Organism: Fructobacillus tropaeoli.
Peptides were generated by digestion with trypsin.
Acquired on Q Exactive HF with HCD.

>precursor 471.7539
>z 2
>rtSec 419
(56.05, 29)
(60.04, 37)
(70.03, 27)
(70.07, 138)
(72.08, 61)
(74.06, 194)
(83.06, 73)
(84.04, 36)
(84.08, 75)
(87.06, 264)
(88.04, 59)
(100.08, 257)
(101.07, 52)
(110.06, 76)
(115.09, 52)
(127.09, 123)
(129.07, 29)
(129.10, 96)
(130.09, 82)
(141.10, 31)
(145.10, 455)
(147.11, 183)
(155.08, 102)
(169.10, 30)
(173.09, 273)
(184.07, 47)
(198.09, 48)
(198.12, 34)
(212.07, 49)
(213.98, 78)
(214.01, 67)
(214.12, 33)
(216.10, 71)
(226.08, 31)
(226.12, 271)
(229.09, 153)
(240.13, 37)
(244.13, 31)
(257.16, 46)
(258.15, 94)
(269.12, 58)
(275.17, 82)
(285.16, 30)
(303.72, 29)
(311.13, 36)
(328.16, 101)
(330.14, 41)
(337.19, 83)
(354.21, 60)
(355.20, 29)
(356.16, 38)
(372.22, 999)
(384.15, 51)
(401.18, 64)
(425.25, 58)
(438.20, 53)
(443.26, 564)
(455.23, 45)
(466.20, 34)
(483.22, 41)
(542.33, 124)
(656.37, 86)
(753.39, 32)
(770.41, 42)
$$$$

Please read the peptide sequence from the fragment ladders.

The precursor, m/z 471.7539 with charge state 2+, has neutral mass 941.493 Da.

y series, C-terminal end first, starting from the mass of water plus a proton (19.018):
y1 147.11: +128.09 = K
y2 275.17: +128.06 = Q
y3 372.22: +97.05 = P
y4 443.26: +71.04 = A
y5 542.33: +99.07 = V
y6 656.37: +114.04 = N
y7 770.41: +114.04 = N
Step from the final y ion to the whole peptide (MH+): 172.09 = a gap that may be A + T (this step gives no order)

b series, N-terminal residue first, counted from a proton (1.007):
b2 173.09: +172.08 = a gap that may be A + T (this step gives no order)
b4 401.18: +228.09 = a gap that may be M + P, or N + N (this step gives no order)

From these steps alone: {172.08}NNVAPQK.

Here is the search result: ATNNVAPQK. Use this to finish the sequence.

AT weighs 172.085, for the gap of 172.08.
Its calculated mass is 941.493 Da, and the precursor gives 941.493.

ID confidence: 0.99
Fragment assignments: immonium P (70.07), immonium V (72.08), immonium T (74.06), immonium Q-NH3 (84.04), immonium K-NH3 (84.08), immonium N (87.06), immonium Q (101.07), y1-H2O (129.10), y1-NH3 (130.09), internal AP-CO (141.10), a2 (145.10), y1 (147.11), b2-H2O (155.08), internal AP (169.10), b2 (173.09), internal TN-H2O (198.09), internal PQ-CO (198.12), internal NV (214.12), internal TN (216.10), internal PQ (226.12), internal NN (229.09), y2-H2O (257.16), y2-NH3 (258.15), b3-H2O (269.12), y2 (275.17), internal NVA (285.16), internal NNV (328.16), internal TNN (330.14), y3-H2O (354.21), y3-NH3 (355.20), y3 (372.22), b4-NH3 (384.15), b4 (401.18), y4-H2O (425.25), y4 (443.26), b5-NH3 (483.22), y5 (542.33), y6 (656.37), y7-NH3 (753.39), y7 (770.41)